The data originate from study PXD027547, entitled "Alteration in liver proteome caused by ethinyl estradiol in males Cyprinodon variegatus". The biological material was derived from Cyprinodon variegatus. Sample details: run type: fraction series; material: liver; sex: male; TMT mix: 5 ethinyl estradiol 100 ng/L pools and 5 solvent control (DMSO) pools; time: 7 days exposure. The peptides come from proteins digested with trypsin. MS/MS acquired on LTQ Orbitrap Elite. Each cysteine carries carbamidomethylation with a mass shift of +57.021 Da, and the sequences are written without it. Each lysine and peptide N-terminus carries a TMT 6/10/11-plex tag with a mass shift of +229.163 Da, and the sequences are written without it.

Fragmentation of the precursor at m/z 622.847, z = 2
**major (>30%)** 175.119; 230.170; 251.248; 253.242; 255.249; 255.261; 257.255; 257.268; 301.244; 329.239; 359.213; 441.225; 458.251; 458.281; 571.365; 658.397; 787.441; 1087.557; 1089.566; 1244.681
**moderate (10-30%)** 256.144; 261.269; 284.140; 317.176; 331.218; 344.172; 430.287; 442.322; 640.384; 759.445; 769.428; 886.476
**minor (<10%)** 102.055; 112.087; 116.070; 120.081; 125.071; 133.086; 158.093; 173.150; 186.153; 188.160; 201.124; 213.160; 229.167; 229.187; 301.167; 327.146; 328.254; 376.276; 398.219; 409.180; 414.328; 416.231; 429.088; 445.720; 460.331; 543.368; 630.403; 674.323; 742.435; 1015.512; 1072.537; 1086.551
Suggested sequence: EVLSEPWR
Estimated confidence: 0.99
Mods: only the fixed ones; Elemental formula: C54[13C]4H90N13[15N]O16; Theoretical neutral mass: 1243.6764 Da; Share of listed intensity explained: 46%; Bonds covered: 6 of 7; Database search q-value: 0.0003; Measured neutral mass: 1243.679 Da
Fragment annotation: y1 = 175.119, y3 = 458.251, y5 = 674.323, y7 = 886.476, b1 = 359.213, b2 = 458.281, b3 = 571.365, b4 = 658.397, b5 = 787.441, y1-NH3 = 158.093, y2-NH3 = 344.172, y3-NH3 = 441.225, b4-H2O = 640.384, b5-H2O = 769.428, a1 = 331.218, a2 = 430.287, a3 = 543.368, a4 = 630.403, a5 = 759.445, prec = 1244.681, immonium E = 102.055, immonium R-NH3 = 112.087, whole tag = 230.170